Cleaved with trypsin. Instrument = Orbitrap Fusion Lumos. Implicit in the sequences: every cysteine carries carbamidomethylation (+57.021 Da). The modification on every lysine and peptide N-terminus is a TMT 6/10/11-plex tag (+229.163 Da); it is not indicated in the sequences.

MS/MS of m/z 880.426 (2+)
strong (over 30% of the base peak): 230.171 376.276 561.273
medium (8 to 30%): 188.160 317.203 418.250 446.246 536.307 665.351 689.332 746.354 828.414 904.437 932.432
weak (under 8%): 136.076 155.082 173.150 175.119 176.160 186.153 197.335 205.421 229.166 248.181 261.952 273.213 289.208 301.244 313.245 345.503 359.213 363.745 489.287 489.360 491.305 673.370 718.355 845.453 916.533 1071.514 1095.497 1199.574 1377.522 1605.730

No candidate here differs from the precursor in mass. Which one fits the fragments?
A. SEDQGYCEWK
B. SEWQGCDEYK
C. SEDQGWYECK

The answer is C. Series b and y, matched ions: 8 for A, 3 for B and 13 for C.

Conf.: 99%
Identified fragments:
376.28: y1
536.31: y2
665.35: y3
828.41: y4
1071.51: y6
1199.57: y7
317.20: b1
446.25: b2
561.27: b3
689.33: b4
746.35: b5
932.43: b6
1095.50: b7
289.21: a1
418.25: a2
718.36: a5
904.44: a6
136.08: imm Y
230.17: tag ion